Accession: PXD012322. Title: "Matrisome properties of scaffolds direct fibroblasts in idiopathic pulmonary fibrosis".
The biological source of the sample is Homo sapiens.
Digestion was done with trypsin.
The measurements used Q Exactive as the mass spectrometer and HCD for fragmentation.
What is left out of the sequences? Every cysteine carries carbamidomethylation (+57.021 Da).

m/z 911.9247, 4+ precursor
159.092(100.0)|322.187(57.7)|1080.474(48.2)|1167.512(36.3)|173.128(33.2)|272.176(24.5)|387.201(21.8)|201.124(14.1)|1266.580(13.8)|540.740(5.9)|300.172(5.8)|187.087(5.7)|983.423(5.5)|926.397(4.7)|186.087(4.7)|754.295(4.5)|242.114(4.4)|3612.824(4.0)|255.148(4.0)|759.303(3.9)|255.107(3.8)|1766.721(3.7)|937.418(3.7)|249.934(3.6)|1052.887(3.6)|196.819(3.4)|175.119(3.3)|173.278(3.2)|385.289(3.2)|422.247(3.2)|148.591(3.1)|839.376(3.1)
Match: SLWIGYSFLMHTAAGDEGGGQSLVSPGSCLEDFR
Conf.: very likely
Runners-up: none close
Mods: only the fixed ones | Precursor error: -0.4 ppm | Cleavages seen: 10 of 33 | From protein: Collagen alpha-2(IV) chain (COL4A2, P08572) | Residues: 1618-1651 | Order not fixed by the main ion series: S1-L2, I4-L23, C29-D32
Identified fragments:
159.092(100.0) [immonium W]|322.187(57.7) [y2]|1080.474(48.2) [y9]|1167.512(36.3) [y10]|173.128(33.2) [a2]|272.176(24.5) [internal-LW-CO]|387.201(21.8) [b3]|201.124(14.1) [b2]|1266.580(13.8) [y11]|540.740(5.9) [y9^2]|300.172(5.8) [internal-LW]|187.087(5.7) [n/a]|983.423(5.5) [y8]|926.397(4.7) [y7]|186.087(4.7) [internal-GQ]|754.295(4.5) [n/a]|242.114(4.4) [internal-SPG]|3612.824(4.0) [n/a]|255.148(4.0) [n/a]|759.303(3.9) [n/a]|255.107(3.8) [n/a]|1766.721(3.7) [n/a]|937.418(3.7) [n/a]|249.934(3.6) [n/a]|1052.887(3.6) [n/a]|196.819(3.4) [n/a]|175.119(3.3) [y1]|173.278(3.2) [n/a]|385.289(3.2) [n/a]|422.247(3.2) [n/a]|148.591(3.1) [n/a]|839.376(3.1) [y6]